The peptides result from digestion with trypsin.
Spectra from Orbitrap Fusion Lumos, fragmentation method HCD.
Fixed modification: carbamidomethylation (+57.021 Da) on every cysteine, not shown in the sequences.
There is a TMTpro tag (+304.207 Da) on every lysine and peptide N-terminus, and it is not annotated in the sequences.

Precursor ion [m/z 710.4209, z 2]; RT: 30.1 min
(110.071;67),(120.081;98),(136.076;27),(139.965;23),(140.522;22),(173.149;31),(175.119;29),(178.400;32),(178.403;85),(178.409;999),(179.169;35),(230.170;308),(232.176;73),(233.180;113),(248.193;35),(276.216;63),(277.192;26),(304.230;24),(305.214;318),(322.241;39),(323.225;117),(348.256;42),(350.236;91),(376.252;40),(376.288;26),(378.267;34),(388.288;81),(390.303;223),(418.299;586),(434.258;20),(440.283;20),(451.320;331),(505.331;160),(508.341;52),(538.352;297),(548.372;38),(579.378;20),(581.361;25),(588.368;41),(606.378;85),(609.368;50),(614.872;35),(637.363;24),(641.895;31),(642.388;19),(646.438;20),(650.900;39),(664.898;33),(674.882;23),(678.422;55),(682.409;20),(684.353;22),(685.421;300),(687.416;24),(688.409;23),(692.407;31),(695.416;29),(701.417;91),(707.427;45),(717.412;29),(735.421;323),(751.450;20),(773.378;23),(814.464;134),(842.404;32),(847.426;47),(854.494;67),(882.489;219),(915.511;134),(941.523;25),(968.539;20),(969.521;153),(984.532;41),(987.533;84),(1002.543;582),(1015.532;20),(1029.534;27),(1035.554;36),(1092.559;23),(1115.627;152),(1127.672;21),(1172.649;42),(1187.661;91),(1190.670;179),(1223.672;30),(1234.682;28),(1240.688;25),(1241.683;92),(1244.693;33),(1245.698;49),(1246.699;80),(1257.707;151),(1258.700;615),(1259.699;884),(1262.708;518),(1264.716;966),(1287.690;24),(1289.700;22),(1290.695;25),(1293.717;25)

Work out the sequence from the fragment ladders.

Precursor neutral mass is 1418.827 Da (m/z 710.4209, charge state 2+).

The y series is read from the C-terminus and starts from water plus a proton (19.018):
y1 451.320: +432.302 = K(+304.21)
y2 538.352: +87.032 = S
y3 685.421: +147.069 = F
y4 814.464: +129.043 = E
y5 915.511: +101.047 = T
y6 1002.543: +87.032 = S
Step from the last y ion to MH+: 417.29 = L/I with the terminal +304.21

b ions in order from the N-terminus, measured from a proton (1.007):
b1 418.299: +417.292 = L/I with the terminal +304.21
b2 505.331: +87.032 = S
b3 606.378: +101.047 = T
b4 735.421: +129.043 = E
b5 882.489: +147.068 = F
b6 969.521: +87.032 = S
End of the b ladder to MH+ - H2O: 432.30 = K(+304.21)

This spectrum was matched to ISTEFSK, which has a computed mass of 1418.827 Da. Note that the steps do not separate L from I.

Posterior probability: 99%
Fragment annotation: 120.081 imm. F; 305.214 whole tag; 390.303 a1+; 418.299 b1+; 451.320 y1+; 505.331 b2+; 538.352 y2+; 588.368 b3-H2O+; 606.378 b3+; 685.421 y3+; 701.417 precursor-H2O++; 707.427 a4+; 717.412 b4-H2O+; 735.421 b4+; 814.464 y4+; 854.494 a5+; 882.489 b5+; 915.511 y5+; 941.523 a6+; 969.521 b6+; 984.532 y6-H2O+; 1002.543 y6+